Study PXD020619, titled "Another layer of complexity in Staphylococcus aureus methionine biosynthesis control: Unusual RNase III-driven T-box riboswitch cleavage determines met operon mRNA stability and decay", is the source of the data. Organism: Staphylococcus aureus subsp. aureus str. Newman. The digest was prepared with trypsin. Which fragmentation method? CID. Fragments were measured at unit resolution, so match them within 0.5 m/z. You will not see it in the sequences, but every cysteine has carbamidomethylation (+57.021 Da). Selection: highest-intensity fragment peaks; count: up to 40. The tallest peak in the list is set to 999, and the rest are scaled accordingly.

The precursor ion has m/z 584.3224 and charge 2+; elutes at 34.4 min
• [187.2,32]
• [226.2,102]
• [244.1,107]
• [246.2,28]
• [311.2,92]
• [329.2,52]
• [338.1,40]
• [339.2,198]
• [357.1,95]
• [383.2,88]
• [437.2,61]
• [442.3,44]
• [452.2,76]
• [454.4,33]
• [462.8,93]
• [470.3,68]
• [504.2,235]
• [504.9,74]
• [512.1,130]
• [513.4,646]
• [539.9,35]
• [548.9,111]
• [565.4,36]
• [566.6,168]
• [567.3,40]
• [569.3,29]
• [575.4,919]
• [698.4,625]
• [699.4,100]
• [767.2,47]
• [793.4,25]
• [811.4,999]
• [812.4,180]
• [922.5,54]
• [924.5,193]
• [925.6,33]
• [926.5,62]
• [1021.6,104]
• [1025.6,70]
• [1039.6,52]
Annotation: 246.2 is y2, 383.2 is y3, 512.1 is y4, 698.4 is y6, 811.4 is y7, 924.5 is y8, 462.8 is y8++, 1025.6 is y9, 513.4 is y9++, 548.9 is y10++, 244.1 is b3, 357.1 is b4, 470.3 is b5, 922.5 is b9, 1021.6 is b10, 565.4 is y5-H2O, 793.4 is y7-H2O, 539.9 is y10-H2O++, 226.2 is b3-H2O, 339.2 is b4-H2O, 452.2 is b5-H2O, 567.3 is b6-H2O, 329.2 is a4, 442.3 is a5, 575.4 is precursor-H2O++, 699.4 is y6 isotope, 812.4 is y7 isotope, 925.6 is y8 isotope
Best match: AATIIDAEHVK (very high)
Molecular formula: C51H86N14O17
Monoisotopic mass: 1166.6295 Da
Matched intensity: 85%
Bonds covered: 9 of 10
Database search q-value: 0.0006
Protein: Methionine--tRNA ligase (metG, P67578)
Location: 565-575
Taxon: Staphylococcus aureus